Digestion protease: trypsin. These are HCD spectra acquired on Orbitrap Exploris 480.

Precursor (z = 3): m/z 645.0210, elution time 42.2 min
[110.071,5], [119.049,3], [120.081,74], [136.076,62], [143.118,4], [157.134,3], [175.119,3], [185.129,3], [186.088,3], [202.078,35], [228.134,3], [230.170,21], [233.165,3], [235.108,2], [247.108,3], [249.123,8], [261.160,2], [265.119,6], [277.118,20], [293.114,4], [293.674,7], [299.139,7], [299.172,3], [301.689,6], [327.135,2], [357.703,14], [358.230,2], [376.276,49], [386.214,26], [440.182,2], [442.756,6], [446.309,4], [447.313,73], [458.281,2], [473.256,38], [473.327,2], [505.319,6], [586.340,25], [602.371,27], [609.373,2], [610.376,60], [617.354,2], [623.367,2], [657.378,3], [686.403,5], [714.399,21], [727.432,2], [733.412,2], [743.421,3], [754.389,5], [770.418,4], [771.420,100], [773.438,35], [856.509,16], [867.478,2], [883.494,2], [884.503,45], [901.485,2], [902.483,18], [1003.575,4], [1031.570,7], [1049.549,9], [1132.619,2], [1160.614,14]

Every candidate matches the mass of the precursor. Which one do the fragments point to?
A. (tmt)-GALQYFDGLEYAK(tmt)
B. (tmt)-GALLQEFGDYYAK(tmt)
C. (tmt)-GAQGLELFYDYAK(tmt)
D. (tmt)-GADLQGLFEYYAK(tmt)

Pick D, (tmt)-GADLQGLFEYYAK(tmt). The b and y ion matches total 4 for A, 7 for B, 4 for C and 14 for D.

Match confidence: almost certain
Peak annotations: immonium F = 120.08; immonium Y = 136.08; int QG = 186.09; whole tag = 230.17; int LF-CO = 233.17; int YA = 235.11; int FE-CO = 249.12; int LF = 261.16; int EY-CO = 265.12; int FE = 277.12; int EY = 293.11; int YY-CO = 299.14; int LQG = 299.17; int YY = 327.14; b(2) = 358.23; y(1) = 376.28; int FEY = 440.18; y(2) = 447.31; b(3) = 473.26; b(4) = 586.34; y(3) = 610.38; a(5) = 686.40; b(5) = 714.40; a(6) = 743.42; b(6)-NH3 = 754.39; b(6) = 771.42; y(4) = 773.44; a(7) = 856.51; b(7)-NH3 = 867.48; b(7) = 884.50; y(5) = 902.48; a(8) = 1003.58; b(8) = 1031.57; y(6) = 1049.55; a(9) = 1132.62; b(9) = 1160.61